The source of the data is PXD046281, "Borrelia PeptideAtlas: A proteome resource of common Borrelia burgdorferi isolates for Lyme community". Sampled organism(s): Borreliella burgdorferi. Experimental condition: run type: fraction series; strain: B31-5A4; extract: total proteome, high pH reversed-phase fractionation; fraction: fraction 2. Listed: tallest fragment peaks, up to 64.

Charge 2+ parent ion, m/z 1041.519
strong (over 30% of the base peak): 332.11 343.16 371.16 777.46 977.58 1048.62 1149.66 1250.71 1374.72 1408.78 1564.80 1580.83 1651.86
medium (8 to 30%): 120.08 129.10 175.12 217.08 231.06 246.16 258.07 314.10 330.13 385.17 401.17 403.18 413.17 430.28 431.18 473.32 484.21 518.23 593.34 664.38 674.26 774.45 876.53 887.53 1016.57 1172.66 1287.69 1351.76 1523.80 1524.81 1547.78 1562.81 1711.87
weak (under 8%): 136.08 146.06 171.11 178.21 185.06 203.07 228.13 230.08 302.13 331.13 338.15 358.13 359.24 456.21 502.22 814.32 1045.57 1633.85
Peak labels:
- 175.12: y1
- 246.16: y2
- 359.24: y3
- 430.28: y4
- 593.34: y5
- 664.38: y6
- 777.46: y7
- 876.53: y8
- 977.58: y9
- 1048.62: y10
- 1149.66: y11
- 1250.71: y12
- 1351.76: y13
- 1408.78: y14
- 1523.80: y15
- 1580.83: y16
- 1651.86: y17
- 217.08: b2
- 332.11: b3
- 431.18: b4
- 502.22: b5
- 674.26: b7
- 1562.81: y16-H2O
- 1633.85: y17-H2O
- 314.10: b3-H2O
- 413.17: b4-H2O
- 484.21: b5-H2O
- 814.32: b9-H2O
- 403.18: a4
- 171.11: int VA
- 203.07: int N(deam)D-CO
- 228.13: int VAG
- 230.08: int GDG
- 231.06: int N(deam)D
- 330.13: int N(deam)DV
- 331.13: int GDGT
- 343.16: int DVAG
- 401.17: int N(deam)DVA
- 136.08: imm Y
- 1524.81: y15 iso1
Peptide: TN(deam)DVAGDGTTTATVLAYAIAR, 99%
Calculated mass: 2081.0277 Da; Share of listed intensity explained: 73%; Backbone bonds with an ion: 19 of 20; Residues whose order the peaks leave open: T1-N2